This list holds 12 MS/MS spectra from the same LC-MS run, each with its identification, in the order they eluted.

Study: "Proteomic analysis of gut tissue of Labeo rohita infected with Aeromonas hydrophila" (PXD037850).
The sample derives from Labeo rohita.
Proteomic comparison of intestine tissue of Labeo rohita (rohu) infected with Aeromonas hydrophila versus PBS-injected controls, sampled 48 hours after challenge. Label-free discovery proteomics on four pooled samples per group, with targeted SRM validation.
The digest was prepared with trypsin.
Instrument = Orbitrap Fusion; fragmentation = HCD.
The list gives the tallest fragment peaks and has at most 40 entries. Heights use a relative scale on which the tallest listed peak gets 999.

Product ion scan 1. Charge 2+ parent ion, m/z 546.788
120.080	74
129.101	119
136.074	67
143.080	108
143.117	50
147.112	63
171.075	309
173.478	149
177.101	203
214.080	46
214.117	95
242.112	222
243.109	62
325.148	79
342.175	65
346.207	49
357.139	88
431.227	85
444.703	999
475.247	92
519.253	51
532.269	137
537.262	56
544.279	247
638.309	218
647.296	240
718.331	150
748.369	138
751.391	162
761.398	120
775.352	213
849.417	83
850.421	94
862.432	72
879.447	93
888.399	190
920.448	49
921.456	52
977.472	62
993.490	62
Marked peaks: 147.112: y1+ +K, 346.207: y3+ +QA, 475.247: y4+ +E, 638.309: y5+ +Y, 751.391: y6+ +L, 879.447: y7+ +Q, 993.490: y8+ +N, 214.117: b2+ +VN, 342.175: b3+ +Q, 129.101: y1-H2O+, 862.432: y7-NH3+, 431.227: y7-H2O++, 325.148: b3-NH3+, 519.253: int(NQLY), 136.074: Y immonium
Proposed sequence: VNQLYEQAK
P(correct): 99%
Other contenders: none found
Bond coverage: 7 of 8; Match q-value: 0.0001; Stretches of unproven order: Q7-A8

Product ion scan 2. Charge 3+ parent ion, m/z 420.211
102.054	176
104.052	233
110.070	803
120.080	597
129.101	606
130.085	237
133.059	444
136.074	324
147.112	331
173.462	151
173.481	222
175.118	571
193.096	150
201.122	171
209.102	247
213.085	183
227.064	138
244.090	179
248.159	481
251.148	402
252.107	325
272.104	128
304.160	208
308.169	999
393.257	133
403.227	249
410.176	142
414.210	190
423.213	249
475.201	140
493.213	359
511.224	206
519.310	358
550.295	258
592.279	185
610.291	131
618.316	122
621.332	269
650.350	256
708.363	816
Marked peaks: 175.118: y1+ +R, 304.160: y2+ +E, 403.227: y3+ +V, 550.295: y4+ +F, 621.332: y5+ +A, 708.363: y6+ +S, 423.213: y7++ +H, 244.090: b2+ +DQ, 227.064: b2-NH3+, 308.169: int(VAH), 102.054: E immonium, 110.070: H immonium, 120.080: F immonium
Proposed sequence: DQVAHSAFVER
P(correct): 99%
Other contenders: none found
Bond coverage: 8 of 10; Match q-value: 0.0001; Stretches of unproven order: D1-Q2, V3-A4
Apparently also in the isolation window: NHGTTVMSAITK (3+), giving 147.112: y1+, 248.159: y2+, 252.107: b2+, 410.176: b4+, 511.224: b5+, 519.310: y5+, 610.291: b6+, 650.350: y6+

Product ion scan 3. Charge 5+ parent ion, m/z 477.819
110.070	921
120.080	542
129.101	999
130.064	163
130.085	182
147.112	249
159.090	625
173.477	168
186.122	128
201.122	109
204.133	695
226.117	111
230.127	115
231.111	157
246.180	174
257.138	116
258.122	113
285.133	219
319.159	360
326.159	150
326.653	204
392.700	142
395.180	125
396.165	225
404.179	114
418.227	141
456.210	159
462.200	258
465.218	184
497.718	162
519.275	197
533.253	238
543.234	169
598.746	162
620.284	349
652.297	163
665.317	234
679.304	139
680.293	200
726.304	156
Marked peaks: 147.112: y1+ +K, 204.133: y2+ +G, 319.159: y3+ +D, 418.227: y4+ +V, 519.275: y5+ +T, 465.218: y9++, 129.101: y1-H2O+, 130.085: y1-NH3+, 186.122: y2-H2O+, 456.210: y9-H2O++, 258.122: b2-H2O+, 395.180: b3-H2O+, 396.165: b3-NH3+, 543.234: b4-NH3+, 679.304: b5-H2O+, 680.293: b5-NH3+, 462.200: b7-NH3++, 497.718: b8-NH3++, 598.746: b10-NH3++, 201.122: int(TV), 257.138: int(FH-CO), 285.133: int(FH), 110.070: H immonium, 120.080: F immonium, 159.090: W immonium
Proposed sequence: QFHFHWGASDDKGSEHTVDGK
P(correct): 90%
Other contenders: none found
Bond coverage: 6 of 20; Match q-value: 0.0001; Stretches of unproven order: Q1-K12, G13-H16

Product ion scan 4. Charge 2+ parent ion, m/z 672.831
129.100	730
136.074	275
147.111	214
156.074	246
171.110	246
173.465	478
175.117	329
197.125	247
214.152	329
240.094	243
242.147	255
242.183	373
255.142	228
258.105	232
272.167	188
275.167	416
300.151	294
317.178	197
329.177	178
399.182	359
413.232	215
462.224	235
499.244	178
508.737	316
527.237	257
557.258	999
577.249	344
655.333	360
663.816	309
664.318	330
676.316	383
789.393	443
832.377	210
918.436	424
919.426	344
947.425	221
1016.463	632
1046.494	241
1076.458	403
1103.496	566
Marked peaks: 175.117: y1+ +R, 272.167: y2+ +P, 832.377: y7+, 919.426: y8+ +S, 1016.463: y9+ +P, 508.737: y9++, 1103.496: y10+ +S, 242.147: b2+ +QL, 329.177: b3+ +S, 255.142: y2-NH3+, 655.333: y6-NH3+, 214.152: a2+, 663.816: precursor-H2O++, 664.318: precursor-H2O++ isotope
Proposed sequence: QLSPSC(+57.02)SAELPR
P(correct): 90%
Other contenders: none found
Bond coverage: 6 of 11; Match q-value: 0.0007; Stretches of unproven order: Q1-L2, C6-L10

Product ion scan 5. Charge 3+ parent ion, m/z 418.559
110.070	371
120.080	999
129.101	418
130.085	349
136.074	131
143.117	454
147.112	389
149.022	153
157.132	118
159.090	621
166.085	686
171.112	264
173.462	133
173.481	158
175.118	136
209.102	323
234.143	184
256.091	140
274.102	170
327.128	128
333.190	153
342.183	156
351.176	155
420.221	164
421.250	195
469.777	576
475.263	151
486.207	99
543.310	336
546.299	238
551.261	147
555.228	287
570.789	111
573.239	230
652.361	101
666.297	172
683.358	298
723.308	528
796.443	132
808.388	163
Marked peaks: 147.112: y1+ +K, 333.190: y2+ +W, 475.263: y4+ +AA, 546.299: y5+ +A, 683.358: y6+ +H, 342.183: y6++, 796.443: y7+ +L, 570.789: y11++, 171.112: b2+ +LG, 129.101: y1-H2O+, 130.085: y1-NH3+, 143.117: a2+, 256.091: int(GDT-H2O), 274.102: int(GDT), 351.176: int(HAAA), 110.070: H immonium, 159.090: W immonium
Proposed sequence: LGDTALHAAAWK
P(correct): 99%
Other contenders: none found
Bond coverage: 8 of 11; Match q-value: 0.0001; Stretches of unproven order: D3-A5

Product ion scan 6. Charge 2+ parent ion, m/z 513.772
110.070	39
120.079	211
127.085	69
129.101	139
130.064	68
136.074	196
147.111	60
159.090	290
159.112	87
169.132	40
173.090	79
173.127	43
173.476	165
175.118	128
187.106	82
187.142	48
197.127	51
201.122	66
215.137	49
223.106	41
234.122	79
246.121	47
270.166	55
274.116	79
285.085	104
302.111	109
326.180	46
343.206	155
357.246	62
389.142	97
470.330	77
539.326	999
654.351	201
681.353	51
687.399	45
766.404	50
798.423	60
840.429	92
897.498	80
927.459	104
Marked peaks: 175.118: y1+ +R, 343.206: y3+ +PA, 539.326: y5+ +PV, 270.166: y5++, 654.351: y6+ +D, 840.429: y7+ +W, 927.459: y8+ +S, 187.106: b2+ +VS, 326.180: y3-NH3+, 159.112: a2+, 169.132: int(PV-CO), 197.127: int(PV), 246.121: int(SW-CO), 274.116: int(SW), 302.111: int(WD), 389.142: int(SWD), 159.090: W immonium
Proposed sequence: VSWDPVPAR
P(correct): 99%
Other contenders: none found
Bond coverage: 6 of 8; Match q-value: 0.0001; Stretches of unproven order: P5-V6, P7-A8

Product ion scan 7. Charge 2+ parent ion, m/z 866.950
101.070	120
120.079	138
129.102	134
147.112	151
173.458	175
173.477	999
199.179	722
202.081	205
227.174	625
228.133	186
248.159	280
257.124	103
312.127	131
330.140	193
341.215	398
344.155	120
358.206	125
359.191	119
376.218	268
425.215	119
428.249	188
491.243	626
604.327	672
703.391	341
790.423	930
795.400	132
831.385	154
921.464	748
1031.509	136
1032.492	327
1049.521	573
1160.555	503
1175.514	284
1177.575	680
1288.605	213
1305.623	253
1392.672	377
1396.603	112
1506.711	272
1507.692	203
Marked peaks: 147.112: y1+ +K, 248.159: y2+ +T, 376.218: y3+ +Q, 491.243: y4+ +D, 604.327: y5+ +L, 703.391: y6+ +V, 790.423: y7+ +S, 921.464: y8+ +M, 1049.521: y9+ +Q, 1177.575: y10+ +Q, 1305.623: y11+ +Q, 1392.672: y12+ +S, 1506.711: y13+ +N, 227.174: b2+ +IL, 341.215: b3+ +N, 428.249: b4+ +S, 129.102: y1-H2O+, 358.206: y3-H2O+, 359.191: y3-NH3+, 1031.509: y9-H2O+, 1032.492: y9-NH3+, 1160.555: y10-NH3+, 1288.605: y11-NH3+, 795.400: b7-NH3+, 199.179: a2+, 202.081: int(NS), 228.133: int(LN), 257.124: int(QQ), 312.127: int(NSQ-H2O), 330.140: int(NSQ), 344.155: int(SQQ), 101.070: Q immonium
Proposed sequence: ILNSQQQMSVLDQTK
P(correct): 99%
Other contenders: none found
Bond coverage: 13 of 14; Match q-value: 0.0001; Stretches of unproven order: none

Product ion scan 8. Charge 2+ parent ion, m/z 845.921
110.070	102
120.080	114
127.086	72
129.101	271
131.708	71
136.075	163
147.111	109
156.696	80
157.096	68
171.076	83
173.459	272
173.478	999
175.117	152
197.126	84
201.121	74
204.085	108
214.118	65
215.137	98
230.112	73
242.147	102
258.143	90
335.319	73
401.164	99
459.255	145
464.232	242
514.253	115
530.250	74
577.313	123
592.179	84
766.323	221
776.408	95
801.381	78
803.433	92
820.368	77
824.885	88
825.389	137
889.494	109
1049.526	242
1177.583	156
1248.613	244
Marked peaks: 147.111: y1+ +K, 464.232: y4+ +TSE, 577.313: y5+ +I, 776.408: y7+ +QA, 889.494: y8+ +I, 1049.526: y9+ +C(+57.02), 1177.583: y10+ +Q, 1248.613: y11+ +A, 157.096: b2+ +VG, 258.143: b3+ +T, 514.253: b6+ +NAA, 129.101: a2+
Proposed sequence: VGTNAAQC(+57.02)IQAITSEK
P(correct): 90%
Other contenders: none found
Bond coverage: 10 of 15; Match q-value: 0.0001; Stretches of unproven order: V1-G2, N4-A5, Q10-A11, T13-E15

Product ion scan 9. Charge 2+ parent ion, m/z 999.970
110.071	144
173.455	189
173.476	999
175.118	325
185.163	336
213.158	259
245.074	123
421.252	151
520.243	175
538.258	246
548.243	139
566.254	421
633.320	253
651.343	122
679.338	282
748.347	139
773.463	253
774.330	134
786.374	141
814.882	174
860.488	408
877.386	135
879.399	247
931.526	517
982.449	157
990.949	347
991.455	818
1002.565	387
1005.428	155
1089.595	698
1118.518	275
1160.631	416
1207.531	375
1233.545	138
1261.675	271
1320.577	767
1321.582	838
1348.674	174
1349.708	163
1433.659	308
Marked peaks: 175.118: y1+ +R, 520.243: y4+ +ESE, 633.320: y5+ +L, 748.347: y6+ +D, 877.386: y7+ +E, 1005.428: y8+ +Q, 1118.518: y9+ +L, 1233.545: y10+ +D, 1320.577: y11+ +S, 1433.659: y12+ +I, 566.254: b5+, 679.338: b6+ +I, 548.243: b5-H2O+, 538.258: a5+, 651.343: a6+, 990.949: precursor-H2O++, 991.455: precursor-NH3++, 110.071: H immonium, 1321.582: y11+ isotope
Proposed sequence: ELEGHISDLQEDLESER
P(correct): 99%
Other contenders: none found
Bond coverage: 10 of 16; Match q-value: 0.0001; Stretches of unproven order: E1-H5, E14-E16

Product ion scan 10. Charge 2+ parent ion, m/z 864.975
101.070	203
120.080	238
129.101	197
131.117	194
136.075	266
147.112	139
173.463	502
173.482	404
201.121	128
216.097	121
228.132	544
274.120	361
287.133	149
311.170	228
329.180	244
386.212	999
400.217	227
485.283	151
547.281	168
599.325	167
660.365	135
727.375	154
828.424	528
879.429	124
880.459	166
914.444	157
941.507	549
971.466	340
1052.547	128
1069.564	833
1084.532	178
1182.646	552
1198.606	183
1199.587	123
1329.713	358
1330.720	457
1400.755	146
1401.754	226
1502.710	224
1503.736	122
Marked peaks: 386.212: y3+ +PNR, 485.283: y4+ +V, 599.325: y5+ +N, 727.375: y6+ +Q, 828.424: y7+ +T, 941.507: y8+ +L, 1069.564: y9+ +Q, 1182.646: y10+ +L, 1329.713: y11+ +F, 1400.755: y12+ +A, 201.121: b2+ +LS, 329.180: b3+ +Q, 400.217: b4+ +A, 547.281: b5+ +F, 660.365: b6+ +L, 1052.547: y9-NH3+, 311.170: b3-H2O+, 216.097: int(SQ), 287.133: int(SQA), 101.070: Q immonium, 120.080: F immonium, 1330.720: y11+ isotope, 1401.754: y12+ isotope
Proposed sequence: LSQAFLQLTQNVPNR
P(correct): 99%
Other contenders: none found
Bond coverage: 11 of 14; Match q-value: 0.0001; Stretches of unproven order: L1-S2, P13-R15

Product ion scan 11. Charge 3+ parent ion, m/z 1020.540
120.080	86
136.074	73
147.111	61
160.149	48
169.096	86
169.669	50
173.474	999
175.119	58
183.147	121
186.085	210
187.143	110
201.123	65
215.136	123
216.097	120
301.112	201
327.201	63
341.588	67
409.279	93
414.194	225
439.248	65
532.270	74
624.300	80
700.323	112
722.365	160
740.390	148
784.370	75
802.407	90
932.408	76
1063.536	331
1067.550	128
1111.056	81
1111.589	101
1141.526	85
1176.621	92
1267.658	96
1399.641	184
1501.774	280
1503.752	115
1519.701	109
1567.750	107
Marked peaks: 175.119: y1+ +R, 722.365: y7+, 1063.536: y10+ +PMI, 532.270: y10++, 1176.621: y11+ +L, 1501.774: y14+ +PDL, 1067.550: y20++, 1111.056: y21++ +S, 186.085: b2+ +NA, 301.112: b3+ +D, 414.194: b4+ +I, 740.390: b7+ +INV, 624.300: b6-NH3+, 327.201: int(INV), 439.248: int(PDLL), 136.074: Y immonium
Proposed sequence: NADIINVVSGPITYTPDLLPMIGPHQGAR
P(correct): 90%
Other contenders: none found
Bond coverage: 11 of 28; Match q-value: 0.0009; Stretches of unproven order: N1-A2, I5-V7, G10-T15, P16-L18, P20-I22, G23-A28

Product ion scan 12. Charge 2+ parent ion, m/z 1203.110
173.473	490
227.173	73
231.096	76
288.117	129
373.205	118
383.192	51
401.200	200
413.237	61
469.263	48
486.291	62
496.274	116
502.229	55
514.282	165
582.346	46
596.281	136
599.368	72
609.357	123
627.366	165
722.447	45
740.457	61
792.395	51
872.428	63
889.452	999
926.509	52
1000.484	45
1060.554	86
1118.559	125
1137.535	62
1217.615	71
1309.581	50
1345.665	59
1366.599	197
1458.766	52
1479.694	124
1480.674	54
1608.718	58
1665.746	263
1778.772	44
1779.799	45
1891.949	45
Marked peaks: 1137.535: y10+, 1309.581: y12+ +GD, 1366.599: y13+ +G, 1479.694: y14+ +I, 1608.718: y15+ +E, 1665.746: y16+ +G, 231.096: b2+ +TE, 288.117: b3+ +G, 401.200: b4+ +I, 514.282: b5+ +I, 627.366: b6+ +L, 740.457: b7+ +I, 926.509: b9+ +GE, 383.192: b4-H2O+, 496.274: b5-H2O+, 609.357: b6-H2O+, 373.205: a4+, 486.291: a5+, 599.368: a6+, 413.237: int(EGII)
Proposed sequence: TEGIILIGEIGGDAEENAAEYLK
P(correct): 99%
Other contenders: none found
Bond coverage: 11 of 22; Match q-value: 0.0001; Stretches of unproven order: T1-E2, G12-D13, A14-K23
Apparently also in the isolation window: LLDFGSLSNLQVTQPPVGMNFK (2+), giving 227.173: b2+, 596.281: y5+, 889.452: y8+, 1060.554: b10+, 1118.559: y10+, 1458.766: y13+